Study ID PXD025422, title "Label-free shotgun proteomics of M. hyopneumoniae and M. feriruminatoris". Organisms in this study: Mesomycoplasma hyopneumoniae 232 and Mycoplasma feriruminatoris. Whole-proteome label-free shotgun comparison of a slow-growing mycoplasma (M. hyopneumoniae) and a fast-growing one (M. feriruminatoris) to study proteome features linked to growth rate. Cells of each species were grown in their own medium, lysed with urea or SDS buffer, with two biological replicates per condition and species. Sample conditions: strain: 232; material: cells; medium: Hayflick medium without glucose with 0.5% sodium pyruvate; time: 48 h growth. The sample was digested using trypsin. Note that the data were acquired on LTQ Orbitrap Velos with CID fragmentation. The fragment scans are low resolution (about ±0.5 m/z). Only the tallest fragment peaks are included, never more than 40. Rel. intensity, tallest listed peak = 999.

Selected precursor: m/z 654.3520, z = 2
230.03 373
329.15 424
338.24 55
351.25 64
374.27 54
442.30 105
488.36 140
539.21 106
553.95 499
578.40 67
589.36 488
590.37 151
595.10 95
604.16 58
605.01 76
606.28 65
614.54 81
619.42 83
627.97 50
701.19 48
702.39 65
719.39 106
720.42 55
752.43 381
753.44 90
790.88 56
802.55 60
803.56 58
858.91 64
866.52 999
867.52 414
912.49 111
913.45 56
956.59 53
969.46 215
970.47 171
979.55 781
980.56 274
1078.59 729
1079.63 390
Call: TQVINYTNNLK
Posterior probability: 99%
PTMs: none | Theoretical neutral mass: 1306.6881 Da | Error: +1.0 ppm | Matched intensity: 76% | Bond coverage: 8 of 10 | Species: Mesomycoplasma hyopneumoniae | Precursor neutral mass: 1306.689 Da | Residues the ladder does not order: N9-K11
Peak labels:
230.03 373 b2
329.15 424 b3
338.24 55 ?
351.25 64 ?
374.27 54 y3
442.30 105 b4
488.36 140 y4
539.21 106 ?
553.95 499 ?
578.40 67 ?
589.36 488 y5
590.37 151 y5 13C
595.10 95 y10-H2O 2+
604.16 58 y10 2+
605.01 76 ?
606.28 65 ?
614.54 81 ?
619.42 83 ?
627.97 50 ?
701.19 48 ?
702.39 65 b6-NH3
719.39 106 b6
720.42 55 b6 13C
752.43 381 y6
753.44 90 y6 13C
790.88 56 ?
802.55 60 b7-H2O
803.56 58 ?
858.91 64 ?
866.52 999 y7
867.52 414 y7 13C
912.49 111 ?
913.45 56 ?
956.59 53 ?
969.46 215 ?
970.47 171 ?
979.55 781 y8
980.56 274 y8 13C
1078.59 729 y9
1079.63 390 y9 13C